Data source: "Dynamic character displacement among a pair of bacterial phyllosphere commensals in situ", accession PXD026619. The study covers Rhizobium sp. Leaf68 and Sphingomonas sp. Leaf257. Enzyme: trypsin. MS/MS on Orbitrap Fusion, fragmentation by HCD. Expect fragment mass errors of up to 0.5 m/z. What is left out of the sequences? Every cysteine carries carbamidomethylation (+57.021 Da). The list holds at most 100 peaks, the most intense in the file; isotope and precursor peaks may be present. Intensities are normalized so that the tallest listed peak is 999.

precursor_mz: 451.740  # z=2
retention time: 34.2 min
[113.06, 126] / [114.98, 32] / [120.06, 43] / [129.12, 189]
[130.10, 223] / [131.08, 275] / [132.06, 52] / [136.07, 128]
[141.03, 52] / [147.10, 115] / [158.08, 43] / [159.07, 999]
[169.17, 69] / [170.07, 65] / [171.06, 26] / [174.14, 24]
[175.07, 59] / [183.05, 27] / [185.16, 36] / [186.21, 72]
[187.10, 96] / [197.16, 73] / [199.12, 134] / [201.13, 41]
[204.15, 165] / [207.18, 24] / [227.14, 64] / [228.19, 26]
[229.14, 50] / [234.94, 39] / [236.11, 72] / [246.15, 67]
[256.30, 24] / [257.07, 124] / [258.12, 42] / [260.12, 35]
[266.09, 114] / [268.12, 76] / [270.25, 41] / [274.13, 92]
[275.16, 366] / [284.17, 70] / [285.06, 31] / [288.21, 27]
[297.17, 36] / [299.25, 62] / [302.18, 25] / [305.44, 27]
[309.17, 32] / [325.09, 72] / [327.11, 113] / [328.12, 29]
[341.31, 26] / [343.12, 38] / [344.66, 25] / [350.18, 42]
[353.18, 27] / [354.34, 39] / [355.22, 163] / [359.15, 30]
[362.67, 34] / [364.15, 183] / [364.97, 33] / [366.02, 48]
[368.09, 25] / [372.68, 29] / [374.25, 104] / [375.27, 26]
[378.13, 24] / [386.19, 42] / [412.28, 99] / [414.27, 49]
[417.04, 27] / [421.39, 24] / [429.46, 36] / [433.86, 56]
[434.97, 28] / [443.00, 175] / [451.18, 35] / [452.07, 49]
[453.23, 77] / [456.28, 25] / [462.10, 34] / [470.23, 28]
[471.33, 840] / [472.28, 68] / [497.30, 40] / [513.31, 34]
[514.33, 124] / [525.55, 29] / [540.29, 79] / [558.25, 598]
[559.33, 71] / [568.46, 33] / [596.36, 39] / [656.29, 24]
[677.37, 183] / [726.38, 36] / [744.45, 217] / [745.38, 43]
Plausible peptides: {"GTWSPVAGK": "99%"}
Formula: C41H63N11O12 | Bonds covered: 7 of 8 | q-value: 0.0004 | Protein: DNA ligase (ATP) (ligD, A0ABU5LUX2) | Protein positions: 106-114 | Precursor neutral mass: 901.465 Da
Peak annotations: 129.12 -> y1-H2O; 130.10 -> y1-NH3; 131.08 -> a2; 141.03 -> b2-H2O; 147.10 -> y1; 187.10 -> y2-NH3; 204.15 -> y2; 257.07 -> y3-H2O; 275.16 -> y3; 327.11 -> b3-H2O; 374.25 -> y4; 375.27 -> y4 iso1; 443.00 -> parent-H2O++; 471.33 -> y5; 472.28 -> y5 iso1; 540.29 -> y6-H2O; 558.25 -> y6; 559.33 -> y6 iso1; 726.38 -> y7-H2O; 744.45 -> y7; 745.38 -> y7 iso1